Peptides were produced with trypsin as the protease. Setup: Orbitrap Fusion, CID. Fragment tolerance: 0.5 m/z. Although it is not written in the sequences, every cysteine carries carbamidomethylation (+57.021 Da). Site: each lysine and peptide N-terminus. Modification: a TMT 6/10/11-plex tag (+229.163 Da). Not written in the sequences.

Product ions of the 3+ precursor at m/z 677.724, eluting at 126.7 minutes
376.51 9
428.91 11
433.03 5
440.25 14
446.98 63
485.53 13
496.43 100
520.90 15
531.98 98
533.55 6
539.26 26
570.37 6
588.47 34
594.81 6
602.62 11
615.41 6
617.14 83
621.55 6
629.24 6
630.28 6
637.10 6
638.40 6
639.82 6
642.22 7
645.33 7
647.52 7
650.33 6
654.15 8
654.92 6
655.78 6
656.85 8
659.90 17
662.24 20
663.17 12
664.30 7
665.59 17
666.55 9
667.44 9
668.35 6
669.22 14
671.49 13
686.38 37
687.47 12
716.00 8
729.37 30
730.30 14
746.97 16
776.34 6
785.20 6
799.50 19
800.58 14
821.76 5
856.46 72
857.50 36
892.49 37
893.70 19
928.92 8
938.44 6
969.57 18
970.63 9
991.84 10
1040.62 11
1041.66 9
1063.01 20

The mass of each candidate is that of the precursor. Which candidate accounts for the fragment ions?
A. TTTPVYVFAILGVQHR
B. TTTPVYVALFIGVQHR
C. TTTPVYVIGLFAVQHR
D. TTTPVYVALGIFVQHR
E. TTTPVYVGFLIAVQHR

D - TTTPVYVALGIFVQHR.

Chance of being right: 99%
Peak labels:
428.91 → y7++
440.25 → y3
446.98 → b6++
485.53 → y8++
496.43 → b7++
520.90 → y9++
531.98 → b8++
539.26 → y4
570.37 → y10++
588.47 → b9++
617.14 → b10++
686.38 → y5
687.47 → y5 iso1
729.37 → b5
730.30 → b5 iso1
746.97 → b12++
799.50 → y6
856.46 → y7
857.50 → y7 iso1
892.49 → b6
928.92 → b15++
969.57 → y8
970.63 → y8 iso1
1040.62 → y9
1041.66 → y9 iso1